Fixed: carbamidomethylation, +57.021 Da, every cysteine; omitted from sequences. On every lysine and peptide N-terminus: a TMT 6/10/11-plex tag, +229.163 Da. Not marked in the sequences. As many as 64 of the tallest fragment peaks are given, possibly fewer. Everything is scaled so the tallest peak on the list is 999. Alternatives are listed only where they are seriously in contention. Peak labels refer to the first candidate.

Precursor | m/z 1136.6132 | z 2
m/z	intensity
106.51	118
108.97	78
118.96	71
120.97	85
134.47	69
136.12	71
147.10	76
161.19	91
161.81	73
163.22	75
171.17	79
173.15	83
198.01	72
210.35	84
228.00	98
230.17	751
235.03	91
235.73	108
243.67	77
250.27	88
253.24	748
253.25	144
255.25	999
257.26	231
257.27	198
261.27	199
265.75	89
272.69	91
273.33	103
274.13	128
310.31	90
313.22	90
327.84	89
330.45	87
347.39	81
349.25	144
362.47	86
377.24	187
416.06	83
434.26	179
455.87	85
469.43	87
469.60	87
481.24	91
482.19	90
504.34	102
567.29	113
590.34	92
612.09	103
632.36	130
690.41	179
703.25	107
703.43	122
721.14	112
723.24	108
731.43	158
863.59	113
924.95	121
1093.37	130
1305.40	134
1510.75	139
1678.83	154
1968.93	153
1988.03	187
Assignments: intact tag at 230.17 | a1 at 349.25 | b1 at 377.24 | b2 at 434.26 | y2 at 504.34 | b4 at 632.36 | y3 at 690.41 | a5 at 703.43 | b5 at 731.43
Candidate sequences:
- FGPTVFTAGFQEAWQK	high
PTMs: only the fixed ones | Calculated monoisotopic mass: 2271.2094 Da | Precursor mass error: +1.1 ppm | Bond coverage: 6 of 15 | Neutral mass: 2271.212 Da

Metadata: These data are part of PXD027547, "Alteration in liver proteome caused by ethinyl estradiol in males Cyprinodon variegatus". Sample species: Cyprinodon variegatus. Conditions of this sample: run type: fraction series; material: liver; sex: male; TMT mix: 5 ethinyl estradiol 100 ng/L pools and 5 solvent control (DMSO) pools; time: 7 days exposure. Proteolysis: trypsin. Spectrometer: LTQ Orbitrap Elite.